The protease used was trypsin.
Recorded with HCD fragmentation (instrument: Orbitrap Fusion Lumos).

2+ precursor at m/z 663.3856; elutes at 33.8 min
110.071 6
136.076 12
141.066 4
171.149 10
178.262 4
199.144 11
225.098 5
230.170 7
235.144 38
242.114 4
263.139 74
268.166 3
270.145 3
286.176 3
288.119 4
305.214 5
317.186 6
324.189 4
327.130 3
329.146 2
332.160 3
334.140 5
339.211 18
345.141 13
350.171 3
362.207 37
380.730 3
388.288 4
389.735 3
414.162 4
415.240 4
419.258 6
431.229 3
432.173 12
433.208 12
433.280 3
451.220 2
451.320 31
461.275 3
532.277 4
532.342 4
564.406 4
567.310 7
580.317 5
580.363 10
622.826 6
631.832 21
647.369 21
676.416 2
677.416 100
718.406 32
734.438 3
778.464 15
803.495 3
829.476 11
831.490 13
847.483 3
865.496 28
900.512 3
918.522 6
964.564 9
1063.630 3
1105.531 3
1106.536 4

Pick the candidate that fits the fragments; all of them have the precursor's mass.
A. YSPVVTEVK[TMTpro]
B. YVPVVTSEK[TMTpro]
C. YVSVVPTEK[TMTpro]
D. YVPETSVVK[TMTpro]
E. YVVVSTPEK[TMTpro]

Select E (YVVVSTPEK[TMTpro]).

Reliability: 0.99
Peak labels: 136.076 Y immonium, 171.149 internal VV-CO, 199.144 internal VV, 235.144 a2, 263.139 b2, 268.166 internal VVS-H2O, 286.176 internal VVS, 305.214 tag ion, 362.207 b3, 380.730 y4-H2O²⁺, 389.735 y4²⁺, 433.280 a4, 451.320 y1, 461.275 b4, 580.363 y2, 677.416 y3, 778.464 y4, 847.483 y5-H2O, 865.496 y5, 964.564 y6, 1063.630 y7